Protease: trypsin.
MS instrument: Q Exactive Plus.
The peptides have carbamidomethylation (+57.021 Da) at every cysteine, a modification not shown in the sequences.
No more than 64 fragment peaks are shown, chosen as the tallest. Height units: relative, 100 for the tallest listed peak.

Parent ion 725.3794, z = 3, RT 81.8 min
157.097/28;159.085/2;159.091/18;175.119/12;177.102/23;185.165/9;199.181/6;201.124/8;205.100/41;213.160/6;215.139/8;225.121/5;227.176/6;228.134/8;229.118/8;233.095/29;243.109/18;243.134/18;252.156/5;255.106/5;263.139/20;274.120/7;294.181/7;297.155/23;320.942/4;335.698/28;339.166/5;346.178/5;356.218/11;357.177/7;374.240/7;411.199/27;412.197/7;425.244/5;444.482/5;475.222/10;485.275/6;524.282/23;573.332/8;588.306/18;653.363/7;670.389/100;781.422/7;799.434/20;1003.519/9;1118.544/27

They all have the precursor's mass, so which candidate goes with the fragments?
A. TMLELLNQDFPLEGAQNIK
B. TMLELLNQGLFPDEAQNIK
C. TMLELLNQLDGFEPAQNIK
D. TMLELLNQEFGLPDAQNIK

Answer: C, TMLELLNQLDGFEPAQNIK.

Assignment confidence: firm, 99%
Peak identities:
internal LL-CO: 199.181
internal LD-CO: 201.124
a2: 205.100
internal LE-CO: 215.139
internal LL: 227.176
internal LN: 228.134
internal LD: 229.118
b2: 233.095
internal NQ: 243.109
internal LE: 243.134
internal PAQ: 297.155
y6++: 335.698
b3: 346.178
internal LEL: 356.218
internal QLD: 357.177
y3: 374.240
internal PAQN: 411.199
b4: 475.222
y4-NH3: 485.275
internal PAQNI: 524.282
y5: 573.332
b5: 588.306
y6-NH3: 653.363
y6: 670.389
y7-H2O: 781.422
y7: 799.434
y9: 1003.519
y10: 1118.544